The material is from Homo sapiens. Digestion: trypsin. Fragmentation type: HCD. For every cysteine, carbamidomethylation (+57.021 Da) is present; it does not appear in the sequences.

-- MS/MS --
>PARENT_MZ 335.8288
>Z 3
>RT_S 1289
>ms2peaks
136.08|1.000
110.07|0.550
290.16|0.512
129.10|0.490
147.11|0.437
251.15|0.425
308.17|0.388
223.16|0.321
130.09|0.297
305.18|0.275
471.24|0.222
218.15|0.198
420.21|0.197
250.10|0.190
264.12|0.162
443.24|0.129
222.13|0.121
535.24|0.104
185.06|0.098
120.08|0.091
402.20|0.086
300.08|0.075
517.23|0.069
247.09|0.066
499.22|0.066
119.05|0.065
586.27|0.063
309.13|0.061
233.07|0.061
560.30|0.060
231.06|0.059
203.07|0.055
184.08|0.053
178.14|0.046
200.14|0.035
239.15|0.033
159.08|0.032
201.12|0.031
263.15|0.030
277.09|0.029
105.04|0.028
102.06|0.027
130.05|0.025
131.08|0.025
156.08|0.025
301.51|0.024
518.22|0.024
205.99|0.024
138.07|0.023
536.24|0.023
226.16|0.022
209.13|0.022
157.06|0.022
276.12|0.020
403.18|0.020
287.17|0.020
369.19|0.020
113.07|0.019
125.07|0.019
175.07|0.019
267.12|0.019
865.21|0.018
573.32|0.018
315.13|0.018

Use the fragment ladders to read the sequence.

The precursor at m/z 335.8288 with charge 3+ has a neutral mass of 1004.465 Da.

Series: y; read from: C-terminus; start: water plus a proton (19.018):
y1 147.11: +128.09 = K
y2 218.15: +71.04 = A
y3 305.18: +87.03 = S
y4 420.21: +115.03 = D
y5 535.24: +115.03 = D
MH+ minus the last y ion: 470.23 = a stretch that the mass alone does not identify

b ladder, read from the N-terminal end, beginning with a proton (1.007):
b2 251.15: +250.14 = a gap that fits H + L/I (order open)
b3 308.17: +57.02 = G
b4 471.24: +163.07 = Y
b5 586.27: +115.03 = D

These singly charged ions give only part of the sequence: (250.14 Da)GYDDSAK.

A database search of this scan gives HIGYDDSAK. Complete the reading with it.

250.14 Da is HI, whose residues add up to 250.143.
The peptide's calculated mass is 1004.456 Da.

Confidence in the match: almost certain
Ions assigned:
immonium Y	136.08
immonium H	110.07
b3-H2O	290.16
y1-H2O	129.10
y1	147.11
b2	251.15
b3	308.17
a2	223.16
y1-NH3	130.09
y3	305.18
b4	471.24
y2	218.15
y4	420.21
a4	443.24
y5	535.24
int. DS-H2O	185.06
y4-H2O	402.20
y5-H2O	517.23
b5	586.27
int. DD	231.06
int. DS	203.07
y2-H2O	200.14
int. SA	159.08
y2-NH3	201.12
int. SA-CO	131.08
y4-NH3	403.18
int. DS-CO	175.07